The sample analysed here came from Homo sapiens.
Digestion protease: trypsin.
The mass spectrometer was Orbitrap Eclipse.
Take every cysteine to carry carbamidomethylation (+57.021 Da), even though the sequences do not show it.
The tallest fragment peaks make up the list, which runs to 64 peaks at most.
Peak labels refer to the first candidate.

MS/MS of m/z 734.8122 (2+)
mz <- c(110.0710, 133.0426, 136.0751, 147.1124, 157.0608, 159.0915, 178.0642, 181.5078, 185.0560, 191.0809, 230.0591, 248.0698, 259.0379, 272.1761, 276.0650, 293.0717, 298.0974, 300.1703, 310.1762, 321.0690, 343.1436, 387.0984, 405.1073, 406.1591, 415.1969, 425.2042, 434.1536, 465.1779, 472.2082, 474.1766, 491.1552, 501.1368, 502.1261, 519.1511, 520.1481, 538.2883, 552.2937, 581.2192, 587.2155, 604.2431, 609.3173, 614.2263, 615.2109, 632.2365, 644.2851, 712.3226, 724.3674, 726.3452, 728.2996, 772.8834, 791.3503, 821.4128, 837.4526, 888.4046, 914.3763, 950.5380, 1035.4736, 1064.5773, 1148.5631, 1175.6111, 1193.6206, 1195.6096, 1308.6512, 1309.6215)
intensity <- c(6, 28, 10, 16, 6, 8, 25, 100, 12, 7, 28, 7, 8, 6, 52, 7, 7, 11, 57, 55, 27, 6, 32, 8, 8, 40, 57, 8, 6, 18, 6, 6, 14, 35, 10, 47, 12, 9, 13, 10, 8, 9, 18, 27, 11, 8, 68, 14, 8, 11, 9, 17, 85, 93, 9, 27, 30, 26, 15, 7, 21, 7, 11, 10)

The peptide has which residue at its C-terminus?
G (glycine).

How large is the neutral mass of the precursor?
Evaluating 2 × (m/z − 1.00728) gives 1467.610 Da.

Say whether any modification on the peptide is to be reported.
No.

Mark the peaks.
474.18	y4
644.29	y6 +GL
791.35	y7 +F
888.40	y8 +P
1035.47	y9 +F
1148.56	y10 +L
321.07	b2 +CC
434.15	b3 +L
581.22	b4 +F
133.04	a1
293.07	a2
406.16	a3
552.29	int(PFGLH)
712.32	int(PFGLHC)
110.07	H immonium

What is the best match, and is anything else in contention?
1. CCLFPFGLHCTG, probability 99%

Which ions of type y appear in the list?
y4, y6, y7, y8, y9 and y10.

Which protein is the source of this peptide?
Leucine--tRNA ligase, cytoplasmic (LARS1, Q9P2J5), residues 83 to 94.

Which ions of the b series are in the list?
b2, b3 and b4.